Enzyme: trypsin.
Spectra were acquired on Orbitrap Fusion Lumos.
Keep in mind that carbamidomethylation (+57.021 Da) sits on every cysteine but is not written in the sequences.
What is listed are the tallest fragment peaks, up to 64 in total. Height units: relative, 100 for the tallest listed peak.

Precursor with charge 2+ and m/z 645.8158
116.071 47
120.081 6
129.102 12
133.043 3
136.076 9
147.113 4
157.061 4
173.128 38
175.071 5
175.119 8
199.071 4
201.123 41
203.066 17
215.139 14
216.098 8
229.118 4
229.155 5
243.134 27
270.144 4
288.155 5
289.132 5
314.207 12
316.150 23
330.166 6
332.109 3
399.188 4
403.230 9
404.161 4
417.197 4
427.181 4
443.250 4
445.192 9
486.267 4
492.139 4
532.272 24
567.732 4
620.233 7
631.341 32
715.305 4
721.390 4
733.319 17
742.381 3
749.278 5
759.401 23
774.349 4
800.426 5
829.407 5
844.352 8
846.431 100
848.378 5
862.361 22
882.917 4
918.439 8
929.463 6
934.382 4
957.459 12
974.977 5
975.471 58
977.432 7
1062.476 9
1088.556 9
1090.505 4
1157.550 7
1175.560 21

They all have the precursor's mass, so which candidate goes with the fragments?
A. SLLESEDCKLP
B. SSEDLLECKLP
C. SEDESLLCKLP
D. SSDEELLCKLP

Which one? A, SLLESEDCKLP.

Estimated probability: 99%
Peak assignments: {"116.071": "y1", "133.043": "imm. C(cam)", "173.128": "a2", "201.123": "b2", "229.155": "y2", "314.207": "b3", "330.166": "LES internal", "332.109": "SED internal", "404.161": "DCK internal", "443.250": "b4", "492.139": "SEDC internal", "774.349": "b7", "848.378": "y7", "934.382": "b8", "977.432": "y8", "1062.476": "b9", "1090.505": "y9", "1157.550": "b10-H2O", "1175.560": "b10"}